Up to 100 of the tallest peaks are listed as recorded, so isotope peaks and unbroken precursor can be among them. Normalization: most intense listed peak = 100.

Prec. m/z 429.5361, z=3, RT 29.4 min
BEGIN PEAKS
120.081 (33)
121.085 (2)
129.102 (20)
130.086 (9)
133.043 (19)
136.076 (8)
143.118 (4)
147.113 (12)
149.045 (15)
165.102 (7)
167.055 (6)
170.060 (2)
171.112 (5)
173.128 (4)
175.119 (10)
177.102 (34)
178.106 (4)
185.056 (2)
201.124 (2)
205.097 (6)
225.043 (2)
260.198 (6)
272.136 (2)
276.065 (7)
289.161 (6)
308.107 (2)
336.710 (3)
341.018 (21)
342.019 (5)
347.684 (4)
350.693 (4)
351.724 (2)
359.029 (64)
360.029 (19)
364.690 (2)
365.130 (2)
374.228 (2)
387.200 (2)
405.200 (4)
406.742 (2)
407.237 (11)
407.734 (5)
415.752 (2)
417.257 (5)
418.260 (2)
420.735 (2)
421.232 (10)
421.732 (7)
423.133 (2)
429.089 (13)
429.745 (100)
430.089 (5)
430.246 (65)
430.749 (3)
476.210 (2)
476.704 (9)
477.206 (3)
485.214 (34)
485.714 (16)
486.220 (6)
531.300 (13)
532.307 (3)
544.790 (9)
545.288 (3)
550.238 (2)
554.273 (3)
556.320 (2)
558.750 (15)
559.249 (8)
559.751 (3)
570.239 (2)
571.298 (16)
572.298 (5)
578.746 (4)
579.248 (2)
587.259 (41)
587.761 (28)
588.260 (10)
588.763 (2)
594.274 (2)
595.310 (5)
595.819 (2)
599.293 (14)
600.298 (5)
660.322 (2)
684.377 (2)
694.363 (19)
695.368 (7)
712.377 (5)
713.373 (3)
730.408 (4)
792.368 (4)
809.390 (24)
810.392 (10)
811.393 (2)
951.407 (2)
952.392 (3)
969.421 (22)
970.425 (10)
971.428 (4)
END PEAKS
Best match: LGFC[+57.0215]DYNKNR, probability 0.99
Modified residues: carbamidomethylation on C4 | Chemical formula: C55H83N17O17S | Precursor error: -0.7 ppm | Intensity explained: 48% | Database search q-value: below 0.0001 | Protein match: Complement C1q A chain (LOC127371330, A0A8C4GNB7) | Residues: 194-203
Peak assignments:
120.08 → imm. F
121.09 → imm. F iso1
133.04 → imm. C(cam)
136.08 → imm. Y
143.12 → a2
171.11 → b2
175.12 → y1
177.10 → int. GF-CO
178.11 → int. GF-CO iso1
205.10 → int. GF
272.14 → y2-NH3
276.07 → int. C[+57.0215]D
289.16 → y2
308.11 → int. FC[+57.0215]
347.68 → y5^2+
365.13 → int. GFC[+57.0215]
405.20 → y6^2+
417.26 → y3
418.26 → y3 iso1
423.13 → int. FC[+57.0215]D
476.21 → y7-H2O^2+
476.70 → y7-NH3^2+
477.21 → y7-NH3^2+ iso1
485.21 → y7^2+
485.71 → y7^2+ iso1
486.22 → y7^2+ iso2
531.30 → y4
532.31 → y4 iso1
550.24 → y8-NH3^2+
558.75 → y8^2+
559.25 → y8^2+ iso1
559.75 → y8^2+ iso2
578.75 → y9-NH3^2+
579.25 → y9-NH3^2+ iso1
587.26 → y9^2+
587.76 → y9^2+ iso1
588.26 → y9^2+ iso2
588.76 → y9^2+ iso3
694.36 → y5
695.37 → y5 iso1
792.37 → y6-NH3
809.39 → y6
810.39 → y6 iso1
811.39 → y6 iso2
951.41 → y7-H2O
952.39 → y7-NH3
969.42 → y7
970.43 → y7 iso1
971.43 → y7 iso2

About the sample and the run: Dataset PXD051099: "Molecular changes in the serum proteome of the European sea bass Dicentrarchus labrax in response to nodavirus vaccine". Organism of origin: Dicentrarchus labrax. Digestion of the proteins employed trypsin. Instrument of acquisition: Orbitrap Exploris 480.